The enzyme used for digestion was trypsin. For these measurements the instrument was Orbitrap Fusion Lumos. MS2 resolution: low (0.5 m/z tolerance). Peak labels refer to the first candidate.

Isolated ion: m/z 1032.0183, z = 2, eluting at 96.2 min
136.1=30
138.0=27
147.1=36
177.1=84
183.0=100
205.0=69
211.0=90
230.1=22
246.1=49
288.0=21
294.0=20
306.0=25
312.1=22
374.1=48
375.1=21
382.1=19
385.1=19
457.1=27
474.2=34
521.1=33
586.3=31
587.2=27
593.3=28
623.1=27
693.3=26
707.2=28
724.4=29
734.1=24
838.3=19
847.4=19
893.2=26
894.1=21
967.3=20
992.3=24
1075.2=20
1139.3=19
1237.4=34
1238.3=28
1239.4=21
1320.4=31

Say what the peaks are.
Imm-Y: 136.1
y1: 147.1
a2: 177.1
b2: 205.0
y2: 246.1
b3-H2O: 288.0
b3: 306.0
b4-H2O: 385.1
y4-NH3: 457.1
y4: 474.2
y5: 587.2
y6: 724.4
y7: 838.3
y8: 967.3
y11: 1237.4
y11 13C: 1238.3

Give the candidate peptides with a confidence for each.
GFTPLYM[+15.9949]AAQENHLEVVK
Posterior probability: 0.99

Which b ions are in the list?
b2 and b3.

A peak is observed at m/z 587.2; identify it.
m/z 587.2 is labelled y5, which refers to the last 5 residues (LEVVK), charge 1+.

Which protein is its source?
Ankyrin-1 (ANK1, P16157), residues 111 to 128; it is shared, with other genes numbering 1.

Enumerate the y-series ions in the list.
y1, y2, y4, y5, y6, y7, y8 and y11.